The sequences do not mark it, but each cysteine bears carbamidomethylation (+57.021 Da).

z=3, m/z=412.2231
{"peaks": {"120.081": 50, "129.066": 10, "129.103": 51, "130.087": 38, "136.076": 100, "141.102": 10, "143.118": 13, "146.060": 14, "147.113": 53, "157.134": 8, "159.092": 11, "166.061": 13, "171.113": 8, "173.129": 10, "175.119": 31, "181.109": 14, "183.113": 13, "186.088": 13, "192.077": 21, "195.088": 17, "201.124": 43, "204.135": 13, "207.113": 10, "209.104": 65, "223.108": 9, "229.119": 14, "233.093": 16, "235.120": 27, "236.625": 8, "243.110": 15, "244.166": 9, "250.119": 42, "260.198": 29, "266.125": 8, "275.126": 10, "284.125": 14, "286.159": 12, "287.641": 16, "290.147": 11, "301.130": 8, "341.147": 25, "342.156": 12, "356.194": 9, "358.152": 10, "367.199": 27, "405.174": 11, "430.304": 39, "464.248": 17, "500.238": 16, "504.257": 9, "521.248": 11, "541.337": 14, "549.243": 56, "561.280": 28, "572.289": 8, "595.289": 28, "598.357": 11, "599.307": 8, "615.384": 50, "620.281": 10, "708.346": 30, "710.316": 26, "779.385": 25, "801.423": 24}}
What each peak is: y1 at 147.11; y2 at 260.20; y4 at 430.30; y6 at 615.38; b2 at 209.10; b6 at 549.24; b6^2+ at 275.13; b7 at 620.28; y1-H2O at 129.10; y1-NH3 at 130.09; y5-NH3 at 541.34; y6-NH3 at 598.36; a2 at 181.11; a6 at 521.25; internal-GAG at 186.09; internal-GQG at 243.11; internal-PAD at 284.13; internal-PADG at 341.15; internal-GQGL at 356.19
Likeliest peptide: AHPADGAGQGLIK (near certain, 99%)
Modified residues: none
Calculated monoisotopic mass: 1233.6466 Da
Precursor error: +0.7 ppm
Intensity explained: 38%
Backbone bonds with an ion: 6 of 12
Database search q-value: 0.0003
Neutral mass: 1233.647 Da
Order not shown by the fragments: A1-H2, P3-G6, G8-Q9, G10-L11

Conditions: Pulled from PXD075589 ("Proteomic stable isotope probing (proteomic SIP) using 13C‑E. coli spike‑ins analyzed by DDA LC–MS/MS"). The sample: organism: mouse gut microbiome with Escherichia coli spike-in; material: feces peptides spiked with E. coli peptides; treatment: 13C-labeled E. coli peptide spike-in; dose: 2 atom% 13C. Digestion of the proteins employed trypsin. Precursors were fragmented using HCD; instrument: Orbitrap Fusion.